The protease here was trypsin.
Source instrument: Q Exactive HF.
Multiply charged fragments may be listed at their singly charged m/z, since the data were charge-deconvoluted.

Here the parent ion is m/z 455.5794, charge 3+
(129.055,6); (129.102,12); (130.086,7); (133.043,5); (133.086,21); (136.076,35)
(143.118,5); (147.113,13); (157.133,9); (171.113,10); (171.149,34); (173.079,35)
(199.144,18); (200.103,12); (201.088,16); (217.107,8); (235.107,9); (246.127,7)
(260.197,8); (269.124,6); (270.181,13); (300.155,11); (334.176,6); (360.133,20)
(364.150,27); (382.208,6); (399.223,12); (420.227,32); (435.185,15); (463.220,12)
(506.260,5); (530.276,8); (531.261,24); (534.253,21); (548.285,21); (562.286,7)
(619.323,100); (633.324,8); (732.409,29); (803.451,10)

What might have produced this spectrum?
* VVAEYAIAQC[Carbamidomethyl]LK - almost certain, 99%

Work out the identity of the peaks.
y(5)+ = 619.32 | imm(Y) = 136.08 | a(2)+ = 171.15 | y(3)+ = 420.23 | y(6)+ = 732.41 | int AEY = 364.15 | y(4)-NH3+ = 531.26 | y(4)+ = 548.29 | int AQC[Carbamidomethyl] = 360.13 | b(2)+ = 199.14 | int AE = 201.09 | int AEYA = 435.19 | b(3)+ = 270.18 | y(1)+ = 147.11 | int AQ = 200.10 | b(4)+ = 399.22 | y(1)-H2O+ = 129.10 | int VAEY = 463.22 | int VAE = 300.16 | y(7)+ = 803.45 | int VA = 171.11 | int YA = 235.11 | y(2)+ = 260.20 | y(4)-H2O+ = 530.28 | b(6)+ = 633.32 | b(5)+ = 562.29 | y(1)-NH3+ = 130.09 | imm(C(cam)) = 133.04 | int VA-CO = 143.12

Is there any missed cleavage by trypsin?
None present.